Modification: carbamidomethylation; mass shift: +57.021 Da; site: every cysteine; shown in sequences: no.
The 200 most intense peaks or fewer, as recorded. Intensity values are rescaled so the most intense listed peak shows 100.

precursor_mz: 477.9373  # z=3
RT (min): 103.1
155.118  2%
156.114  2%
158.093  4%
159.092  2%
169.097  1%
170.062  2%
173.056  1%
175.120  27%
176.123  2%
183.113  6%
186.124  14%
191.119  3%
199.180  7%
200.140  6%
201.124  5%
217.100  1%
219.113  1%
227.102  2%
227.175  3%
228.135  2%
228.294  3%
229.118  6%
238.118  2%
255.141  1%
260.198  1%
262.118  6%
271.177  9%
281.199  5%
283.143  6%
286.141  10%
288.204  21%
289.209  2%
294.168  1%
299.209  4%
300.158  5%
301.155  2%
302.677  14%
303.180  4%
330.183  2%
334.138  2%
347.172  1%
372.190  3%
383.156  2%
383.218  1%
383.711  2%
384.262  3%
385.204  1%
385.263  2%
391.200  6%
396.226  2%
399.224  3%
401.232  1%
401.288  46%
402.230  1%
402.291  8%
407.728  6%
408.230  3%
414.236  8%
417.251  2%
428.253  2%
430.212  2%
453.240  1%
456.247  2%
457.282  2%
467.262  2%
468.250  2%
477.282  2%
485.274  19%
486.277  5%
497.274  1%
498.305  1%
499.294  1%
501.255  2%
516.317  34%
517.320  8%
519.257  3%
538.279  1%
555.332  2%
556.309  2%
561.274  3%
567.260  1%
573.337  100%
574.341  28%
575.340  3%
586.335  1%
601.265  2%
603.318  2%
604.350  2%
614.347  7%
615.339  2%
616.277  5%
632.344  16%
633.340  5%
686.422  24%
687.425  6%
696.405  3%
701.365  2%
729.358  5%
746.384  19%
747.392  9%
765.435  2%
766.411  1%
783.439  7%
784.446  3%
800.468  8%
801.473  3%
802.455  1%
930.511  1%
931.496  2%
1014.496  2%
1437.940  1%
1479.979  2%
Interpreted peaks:
175.12: y1 +R
288.20: y2 +L
401.29: y3 +L
516.32: y4 +D
573.34: y5 +G
686.42: y6 +L
800.47: y7 +N
186.12: b2 +GK
299.21: b3 +I
414.24: b4 +D
485.27: b5 +A
632.34: b6 +F
746.38: b7 +N
158.09: y1-17
271.18: y2-17
384.26: y3-17
498.31: y4-18
499.29: y4-17
555.33: y5-18
556.31: y5-17
783.44: y7-17
930.51: y8-17
169.10: b2-17
281.20: b3-18
396.23: b4-18
467.26: b5-18
468.25: b5-17
729.36: b7-17
1014.50: b10-17
457.28: a5
604.35: a6
173.06: int GD
191.12: int AF-28
199.18: int LL-28
200.14: int NL-28
201.12: int ID-28
219.11: int AF
227.18: int LL
228.14: int NL
229.12: int ID
262.12: int FN
286.14: int LGD
300.16: int IDA
334.14: int DAF
399.22: int LGDL
428.25: int KIDA
176.12: y1 iso1
289.21: y2 iso1
385.26: y3-17 iso1
402.29: y3 iso1
486.28: b5 iso1
517.32: y4 iso1
574.34: y5 iso1
575.34: y5 iso2
687.43: y6 iso1
747.39: b7 iso1
784.45: y7-17 iso1
801.47: y7 iso1
Leading candidate: GKIDAFNLGDLLR (99%)
Modifications: none
Theoretical neutral mass: 1430.7882 Da
Error: +1.3 ppm
Share of listed intensity explained: 79%
Bonds covered: 11 of 12
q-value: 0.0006
Precursor neutral mass: 1430.790 Da

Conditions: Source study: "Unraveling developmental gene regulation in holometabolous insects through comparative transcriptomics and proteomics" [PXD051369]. The biological material was derived from Bombyx mori. Sample conditions: material: whole animal; time: pupa, day 3 post-pupation; stage: pupa. For digestion, trypsin was used. The instrument was Orbitrap Exploris 480, and the fragmentation method was HCD.